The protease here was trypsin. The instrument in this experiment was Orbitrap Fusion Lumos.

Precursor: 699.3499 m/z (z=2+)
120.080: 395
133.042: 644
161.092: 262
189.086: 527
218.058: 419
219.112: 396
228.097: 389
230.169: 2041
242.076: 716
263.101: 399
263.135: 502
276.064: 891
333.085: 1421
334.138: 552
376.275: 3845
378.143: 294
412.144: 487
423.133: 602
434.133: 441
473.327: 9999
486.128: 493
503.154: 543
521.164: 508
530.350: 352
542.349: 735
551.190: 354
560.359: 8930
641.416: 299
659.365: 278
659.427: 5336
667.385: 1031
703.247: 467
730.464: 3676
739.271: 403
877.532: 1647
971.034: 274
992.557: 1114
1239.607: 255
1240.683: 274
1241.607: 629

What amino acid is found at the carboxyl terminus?
That is lysine (K).

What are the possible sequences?
STGC[Carbamidomethyl]DFAVSPK[TMT6plex]
Confidence: 99%
Alternatives: -

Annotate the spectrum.
* 120.080 = immonium F
* 133.042 = immonium C(cam)
* 161.092 = a2+
* 189.086 = b2+
* 218.058 = int GC[Carbamidomethyl]
* 219.112 = int FA
* 228.097 = b3-H2O+
* 230.169 = tag ion
* 263.101 = int DF
* 276.064 = int C[Carbamidomethyl]D
* 333.085 = int GC[Carbamidomethyl]D
* 334.138 = int DFA
* 376.275 = y1+
* 423.133 = int C[Carbamidomethyl]DF
* 434.133 = int TGC[Carbamidomethyl]D
* 473.327 = y2+
* 503.154 = b5-H2O+
* 521.164 = b5+
* 542.349 = y3-H2O+
* 560.359 = y3+
* 641.416 = y4-H2O+
* 659.427 = y4+
* 730.464 = y5+
* 739.271 = b7+
* 877.532 = y6+
* 992.557 = y7+

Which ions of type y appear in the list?
y1, y2, y3, y4, y5, y6 and y7.

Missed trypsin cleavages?
None.